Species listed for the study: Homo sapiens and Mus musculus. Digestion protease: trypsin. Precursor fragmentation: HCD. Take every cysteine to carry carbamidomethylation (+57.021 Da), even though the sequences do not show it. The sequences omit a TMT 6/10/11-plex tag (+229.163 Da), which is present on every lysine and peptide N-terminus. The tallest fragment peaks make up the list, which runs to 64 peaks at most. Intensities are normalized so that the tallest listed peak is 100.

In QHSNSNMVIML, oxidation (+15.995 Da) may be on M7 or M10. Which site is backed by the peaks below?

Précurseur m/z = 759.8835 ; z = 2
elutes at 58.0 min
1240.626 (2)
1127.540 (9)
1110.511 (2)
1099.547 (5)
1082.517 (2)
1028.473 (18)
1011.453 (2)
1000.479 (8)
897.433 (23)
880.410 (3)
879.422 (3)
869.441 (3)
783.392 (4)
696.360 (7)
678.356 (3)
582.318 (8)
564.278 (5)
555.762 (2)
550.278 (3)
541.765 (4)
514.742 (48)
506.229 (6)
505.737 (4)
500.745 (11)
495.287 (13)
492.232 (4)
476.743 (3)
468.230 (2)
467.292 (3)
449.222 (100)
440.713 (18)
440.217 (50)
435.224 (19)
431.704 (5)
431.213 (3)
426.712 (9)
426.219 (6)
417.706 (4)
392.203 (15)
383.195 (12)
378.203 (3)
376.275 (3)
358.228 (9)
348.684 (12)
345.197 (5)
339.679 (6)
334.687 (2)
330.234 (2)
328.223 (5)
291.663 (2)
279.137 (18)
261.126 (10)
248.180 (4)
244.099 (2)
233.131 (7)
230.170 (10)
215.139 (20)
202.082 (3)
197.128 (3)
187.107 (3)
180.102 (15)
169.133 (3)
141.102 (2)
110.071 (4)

M10 accounts for y2 at 279.137, b7(2+) at 514.742 and b7 at 1028.473, which M7 cannot do. Answer: M10 (QHSNSNMVIM(ox)L).

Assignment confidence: 0.99
Peak identities: [(110.071, "imm H"), (202.082, "int SN"), (215.139, "y2-CH4SO"), (230.170, "cleaved tag"), (261.126, "y2-H2O"), (279.137, "y2"), (328.223, "y3-CH4SO"), (330.234, "a1"), (358.228, "b1"), (383.195, "b5-H2O(2+)"), (392.203, "b5(2+)"), (440.217, "b6-H2O(2+)"), (440.713, "b6-NH3(2+)"), (449.222, "b6(2+)"), (467.292, "a2"), (495.287, "b2"), (505.737, "b7-H2O(2+)"), (506.229, "b7-NH3(2+)"), (514.742, "b7(2+)"), (555.762, "b8-NH3(2+)"), (564.278, "b8(2+)"), (582.318, "b3"), (678.356, "b4-H2O"), (696.360, "b4"), (783.392, "b5"), (869.441, "a6"), (879.422, "b6-H2O"), (880.410, "b6-NH3"), (897.433, "b6"), (1000.479, "a7"), (1011.453, "b7-NH3"), (1028.473, "b7"), (1099.547, "a8"), (1110.511, "b8-NH3"), (1127.540, "b8"), (1240.626, "b9")]